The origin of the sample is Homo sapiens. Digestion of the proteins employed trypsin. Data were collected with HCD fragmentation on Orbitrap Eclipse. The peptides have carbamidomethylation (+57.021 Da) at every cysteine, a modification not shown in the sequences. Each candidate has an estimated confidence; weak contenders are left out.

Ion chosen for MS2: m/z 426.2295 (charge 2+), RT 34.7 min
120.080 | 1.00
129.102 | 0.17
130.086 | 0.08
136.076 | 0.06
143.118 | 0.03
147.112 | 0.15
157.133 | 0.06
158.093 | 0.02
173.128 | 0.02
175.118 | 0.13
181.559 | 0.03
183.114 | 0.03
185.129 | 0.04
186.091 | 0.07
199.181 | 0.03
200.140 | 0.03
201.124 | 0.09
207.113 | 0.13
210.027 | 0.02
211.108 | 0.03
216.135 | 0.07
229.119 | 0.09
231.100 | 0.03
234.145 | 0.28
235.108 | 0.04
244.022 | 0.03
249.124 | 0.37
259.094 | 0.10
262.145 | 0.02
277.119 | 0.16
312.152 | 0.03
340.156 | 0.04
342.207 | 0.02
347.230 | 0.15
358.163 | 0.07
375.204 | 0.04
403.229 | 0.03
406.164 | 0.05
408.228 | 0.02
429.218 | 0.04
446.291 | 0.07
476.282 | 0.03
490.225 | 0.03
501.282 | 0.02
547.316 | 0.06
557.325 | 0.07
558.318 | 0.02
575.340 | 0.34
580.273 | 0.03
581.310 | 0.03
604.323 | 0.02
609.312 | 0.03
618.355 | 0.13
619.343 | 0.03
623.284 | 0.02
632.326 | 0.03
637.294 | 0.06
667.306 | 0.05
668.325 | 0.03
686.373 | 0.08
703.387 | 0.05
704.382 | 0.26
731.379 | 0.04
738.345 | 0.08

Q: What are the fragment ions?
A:
| m/z | ion |
|---|---|
| 147.11 | y1 |
| 234.15 | y2 |
| 347.23 | y3 |
| 446.29 | y4 |
| 575.34 | y5 |
| 704.38 | y6 |
| 277.12 | b2 |
| 406.16 | b3 |
| 129.10 | y1-H2O |
| 130.09 | y1-NH3 |
| 216.14 | y2-H2O |
| 557.33 | y5-H2O |
| 558.32 | y5-NH3 |
| 686.37 | y6-H2O |
| 249.12 | a2 |
| 173.13 | internal-LS-CO |
| 183.11 | internal-LS-H2O |
| 201.12 | internal-LS |
| 211.11 | internal-EV-H2O |
| 229.12 | internal-EV |
| 259.09 | internal-EE |
| 358.16 | internal-EEV |
| 120.08 | F immonium |

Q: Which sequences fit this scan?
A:
- FEEVLSK, probability 0.98